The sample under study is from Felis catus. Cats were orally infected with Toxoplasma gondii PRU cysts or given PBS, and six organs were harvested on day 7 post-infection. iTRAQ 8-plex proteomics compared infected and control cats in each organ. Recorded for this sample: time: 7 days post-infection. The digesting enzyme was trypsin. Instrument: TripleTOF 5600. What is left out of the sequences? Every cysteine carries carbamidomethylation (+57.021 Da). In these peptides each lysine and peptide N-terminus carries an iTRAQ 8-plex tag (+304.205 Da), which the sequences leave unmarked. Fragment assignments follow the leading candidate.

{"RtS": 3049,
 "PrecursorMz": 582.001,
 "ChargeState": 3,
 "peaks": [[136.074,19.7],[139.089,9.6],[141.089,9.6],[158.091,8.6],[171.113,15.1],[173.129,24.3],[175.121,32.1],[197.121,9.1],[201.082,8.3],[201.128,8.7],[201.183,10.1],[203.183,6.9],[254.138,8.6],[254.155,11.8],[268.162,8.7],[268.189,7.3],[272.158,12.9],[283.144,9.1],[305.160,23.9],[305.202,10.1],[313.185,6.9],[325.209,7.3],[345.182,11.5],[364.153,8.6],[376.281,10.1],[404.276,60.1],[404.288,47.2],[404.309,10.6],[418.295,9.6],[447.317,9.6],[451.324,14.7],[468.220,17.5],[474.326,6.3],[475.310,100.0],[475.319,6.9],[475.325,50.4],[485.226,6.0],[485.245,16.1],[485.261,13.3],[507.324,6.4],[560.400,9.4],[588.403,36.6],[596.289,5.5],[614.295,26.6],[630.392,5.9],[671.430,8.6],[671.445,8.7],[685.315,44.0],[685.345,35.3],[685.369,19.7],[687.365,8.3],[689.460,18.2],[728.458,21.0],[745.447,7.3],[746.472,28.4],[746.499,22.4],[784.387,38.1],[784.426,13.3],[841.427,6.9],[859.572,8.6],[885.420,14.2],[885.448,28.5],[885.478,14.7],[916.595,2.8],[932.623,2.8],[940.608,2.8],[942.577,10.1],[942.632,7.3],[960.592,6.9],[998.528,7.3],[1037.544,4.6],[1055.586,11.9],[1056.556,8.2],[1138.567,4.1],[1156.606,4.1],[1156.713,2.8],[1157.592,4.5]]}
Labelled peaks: immonium Y 136.074 | y1-NH3 158.091 | y1 175.121 | y2-NH3 305.160 | internal-AEY 364.153 | a1 376.281 | b1 404.276 | a2 447.317 | y3-NH3 468.220 | b2 475.319 | y3 485.245 | a3 560.400 | b3 588.403 | y4-H2O 596.289 | y4 614.295 | b4-H2O 671.445 | b4 689.460 | b5-H2O 728.458 | b5 746.472 | y6 784.387 | b6 859.572 | y7 885.448 | b7-H2O 942.577 | b7 960.592 | y8 998.528 | y9-H2O 1037.544 | y10-H2O 1138.567 | y10 1156.606
Best hit: VALTGLTVAEYFR - near certain, 99%
Molecular formula: C74[13C]7H130N19[15N]O22
Calculated monoisotopic mass: 1742.9874 Da
Explained intensity: 41%
Bond coverage: 10 of 12
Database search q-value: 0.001
Residues the ladder does not order: V8-A9, Y11-F12